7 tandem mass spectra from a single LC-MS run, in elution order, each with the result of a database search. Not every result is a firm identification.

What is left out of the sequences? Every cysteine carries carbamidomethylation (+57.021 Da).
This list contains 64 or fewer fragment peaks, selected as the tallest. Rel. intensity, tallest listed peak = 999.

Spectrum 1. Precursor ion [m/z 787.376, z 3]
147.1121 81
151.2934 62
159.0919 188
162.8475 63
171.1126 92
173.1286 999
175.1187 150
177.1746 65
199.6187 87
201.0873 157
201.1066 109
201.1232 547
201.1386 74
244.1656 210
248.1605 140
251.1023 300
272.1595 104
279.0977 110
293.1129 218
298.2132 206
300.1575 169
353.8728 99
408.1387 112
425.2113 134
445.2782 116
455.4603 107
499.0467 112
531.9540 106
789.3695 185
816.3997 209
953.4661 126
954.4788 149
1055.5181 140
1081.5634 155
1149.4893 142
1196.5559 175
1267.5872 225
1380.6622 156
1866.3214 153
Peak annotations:
m/z 147.11: y_1
m/z 171.11: VA internal
m/z 173.13: a_2
m/z 201.09: AE internal
m/z 201.12: b_2
m/z 244.17: a_3
m/z 248.16: y_2
m/z 251.10: DY-CO internal
m/z 272.16: b_3
m/z 279.10: DY internal
m/z 293.11: YE internal
m/z 300.16: LAD internal
m/z 408.14: DYE internal
m/z 816.40: y_7
m/z 953.47: y_8
m/z 1196.56: y_11
m/z 1267.59: y_12
m/z 1380.66: y_13
Putative IDs:
#1 SLADYEVAEIAGGEHHSLACTK as its M+2 isotope	probable
Formula: C100H156N28O36S; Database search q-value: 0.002; From protein: Protein pim1 (MMYC01_206576, A0A175W150); Observed mass: 2359.106 Da (M+2 peak); Order not shown by the fragments: S1-L2, D4-E9, G12-E14, H16-C20

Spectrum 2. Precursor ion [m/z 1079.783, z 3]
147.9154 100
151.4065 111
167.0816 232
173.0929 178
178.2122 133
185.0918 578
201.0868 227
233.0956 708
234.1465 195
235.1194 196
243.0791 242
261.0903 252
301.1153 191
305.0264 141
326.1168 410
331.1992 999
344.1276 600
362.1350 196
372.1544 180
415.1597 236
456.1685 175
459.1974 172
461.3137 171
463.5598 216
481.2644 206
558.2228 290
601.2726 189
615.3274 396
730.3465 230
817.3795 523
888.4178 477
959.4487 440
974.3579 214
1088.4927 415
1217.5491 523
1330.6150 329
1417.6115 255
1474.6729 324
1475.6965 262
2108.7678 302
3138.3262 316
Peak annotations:
m/z 167.08: PS-H2O internal
m/z 173.09: TA internal
m/z 185.09: PS internal
m/z 201.09: AE internal
m/z 233.10: a_2
m/z 234.15: y_2
m/z 235.12: HP internal
m/z 243.08: b_2-H2O
m/z 261.09: b_2
m/z 331.20: y_3
m/z 344.13: b_3-H2O
m/z 362.14: b_3
m/z 415.16: b_4-H2O
m/z 615.33: y_5
m/z 730.35: y_6
m/z 817.38: y_7
m/z 888.42: y_8
m/z 959.45: y_9
m/z 1088.49: y_10
m/z 1217.55: y_11
m/z 1330.62: y_12
m/z 1474.67: y_14
Putative IDs:
#1 EMTAEDGAEGANGQETGN(deam)GSLEEAASDFHPSK	uncertain
#2 EMTAEDGAEGAN(deam)GQETGNGSLEEAASDFHPSK	uncertain
From protein: Acetolactate synthase small subunit, mitochondrial (MMYC01_201401, A0A175WCH9); Observed mass: 3236.327 Da

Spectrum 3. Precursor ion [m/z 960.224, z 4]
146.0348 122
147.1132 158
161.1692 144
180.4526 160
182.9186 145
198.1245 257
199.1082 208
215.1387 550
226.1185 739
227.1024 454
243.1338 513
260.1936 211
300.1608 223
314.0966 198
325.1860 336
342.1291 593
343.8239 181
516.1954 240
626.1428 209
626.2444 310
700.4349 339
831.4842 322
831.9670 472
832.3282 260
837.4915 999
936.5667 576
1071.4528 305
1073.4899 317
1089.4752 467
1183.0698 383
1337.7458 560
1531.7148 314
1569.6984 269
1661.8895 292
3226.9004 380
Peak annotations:
m/z 147.11: y_1
m/z 198.12: QP-CO internal
m/z 199.11: PE-CO internal
m/z 215.14: a_2
m/z 226.12: QP internal
m/z 227.10: PE internal
m/z 243.13: b_2
m/z 260.19: y_2
m/z 325.19: PQV internal
m/z 342.13: PED internal
m/z 516.20: PEDSS internal
m/z 700.43: y_8
m/z 831.48: y_17^2+
m/z 832.33: b_7
m/z 837.49: y_9
m/z 936.57: y_10
m/z 1071.45: b_9-H2O
m/z 1089.48: b_9
m/z 1337.75: y_14
m/z 1531.71: b_13
Putative IDs:
#1 IEEDDTEKELLTDQPEDSSPQVNTSVVHAGAAGLLK as its M+2 isotope	favoured
Observed mass: 3836.867 Da (M+2 peak)

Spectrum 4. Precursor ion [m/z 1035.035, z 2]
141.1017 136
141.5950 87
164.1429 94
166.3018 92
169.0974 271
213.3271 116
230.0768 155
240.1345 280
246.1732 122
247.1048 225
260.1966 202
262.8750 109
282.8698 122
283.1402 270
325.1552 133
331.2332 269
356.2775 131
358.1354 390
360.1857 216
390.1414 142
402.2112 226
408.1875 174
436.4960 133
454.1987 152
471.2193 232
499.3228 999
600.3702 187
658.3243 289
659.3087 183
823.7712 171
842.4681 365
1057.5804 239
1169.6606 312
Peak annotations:
m/z 230.08: N(deam)GG internal
m/z 240.13: PAA internal
m/z 260.20: y_2
m/z 283.14: GQP internal
m/z 331.23: y_3
m/z 358.14: N(deam)GGQ internal
m/z 471.22: b_5
m/z 499.32: y_5
m/z 600.37: y_6
m/z 842.47: y_10
m/z 1169.66: y_13
Putative IDs:
#1 LN(deam)GGQPANFLDVGGGATPAAIK	favoured
Observed mass: 2068.055 Da

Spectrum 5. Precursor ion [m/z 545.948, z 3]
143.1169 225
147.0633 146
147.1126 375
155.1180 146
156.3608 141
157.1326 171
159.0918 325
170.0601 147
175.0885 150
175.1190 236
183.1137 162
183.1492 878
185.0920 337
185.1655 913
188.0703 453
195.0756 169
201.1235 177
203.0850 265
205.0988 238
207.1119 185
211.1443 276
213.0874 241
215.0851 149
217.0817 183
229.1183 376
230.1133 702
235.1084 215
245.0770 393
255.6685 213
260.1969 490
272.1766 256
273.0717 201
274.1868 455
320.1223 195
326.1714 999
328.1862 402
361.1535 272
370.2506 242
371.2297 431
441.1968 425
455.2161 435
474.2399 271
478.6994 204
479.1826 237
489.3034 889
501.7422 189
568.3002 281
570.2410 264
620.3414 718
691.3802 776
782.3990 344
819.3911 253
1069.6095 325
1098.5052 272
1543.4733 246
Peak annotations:
m/z 147.11: y_1
m/z 185.17: a_2
m/z 260.20: y_2
m/z 326.17: DPI internal
m/z 328.19: b_3
m/z 361.15: MTQ internal
m/z 371.23: y_3-NH3
m/z 441.20: DPID internal
m/z 455.22: PIDE internal
m/z 474.24: MTQL internal
m/z 489.30: y_4
m/z 620.34: y_5
m/z 691.38: y_6
m/z 782.40: b_7
m/z 1098.51: y_9
Putative IDs:
#1 LVDPIDEYAMTQLK	secure
Formula: C73H118N16O24S; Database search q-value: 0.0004; From protein: Heat shock protein 90 (MMYC01_207924, A0A175VT02); Observed mass: 1634.822 Da; Order not shown by the fragments: L1-D3, P4-I5, D6-E7, T11-Q12

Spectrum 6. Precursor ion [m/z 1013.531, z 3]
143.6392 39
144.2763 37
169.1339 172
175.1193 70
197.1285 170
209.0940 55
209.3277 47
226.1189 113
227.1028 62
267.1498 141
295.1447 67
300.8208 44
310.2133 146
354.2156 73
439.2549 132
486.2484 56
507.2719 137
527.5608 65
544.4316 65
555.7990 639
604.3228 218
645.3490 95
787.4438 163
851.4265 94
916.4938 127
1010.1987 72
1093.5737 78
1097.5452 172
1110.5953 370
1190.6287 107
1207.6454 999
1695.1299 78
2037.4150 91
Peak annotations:
m/z 169.13: PV-CO internal
m/z 175.12: y_1
m/z 197.13: PV internal
m/z 209.09: EP-H2O internal
m/z 226.12: PQ internal
m/z 227.10: EP internal
m/z 267.15: a_2
m/z 295.14: b_2
m/z 310.21: PVL internal
m/z 354.22: PQK internal
m/z 439.25: PVLE internal
m/z 507.27: y_9^2+
m/z 555.80: y_10^2+
m/z 604.32: y_11^2+
m/z 787.44: y_7
m/z 916.49: y_8
m/z 1093.57: y_10-NH3
m/z 1110.60: y_10
m/z 1190.63: y_11-NH3
m/z 1207.65: y_11
Putative IDs:
#1 FFPVLEPQKLEDGTVEPPPESNQGILR as its M+2 isotope	probable
Formula: C138H214N34O43; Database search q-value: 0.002; From protein: Tricalbin-3 (MMYC01_204335, A0A175W961); Observed mass: 3037.571 Da (M+2 peak); Order not shown by the fragments: P3-E16, S21-L26

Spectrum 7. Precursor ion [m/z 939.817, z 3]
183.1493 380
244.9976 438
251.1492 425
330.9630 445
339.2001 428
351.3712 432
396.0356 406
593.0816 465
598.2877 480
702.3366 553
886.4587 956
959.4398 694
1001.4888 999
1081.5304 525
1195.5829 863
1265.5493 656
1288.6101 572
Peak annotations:
m/z 251.15: IH internal
m/z 598.29: b_10^2+
m/z 702.34: y_6
m/z 886.46: y_8
m/z 1001.49: y_9
m/z 1081.53: b_9
m/z 1195.58: b_10
Putative IDs:
#1 EIIHLMTDQNPIQIAVDAIVNCGPR	uncertain
Observed mass: 2816.429 Da

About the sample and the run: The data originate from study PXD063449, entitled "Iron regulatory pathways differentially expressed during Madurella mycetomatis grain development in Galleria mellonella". This sample is of Madurella mycetomatis origin. Recorded for this sample: strain: MM55; material: mycelia; treatment: iron limitation; time: 7 days; medium: iron-deplete yeast nitrogen base with glucose and glutamine, pH 6.5; extract: SDS lysate, FASP tryptic digest. Digestion of the proteins employed trypsin. Spectra were acquired by HCD fragmentation; the instrument was Q Exactive.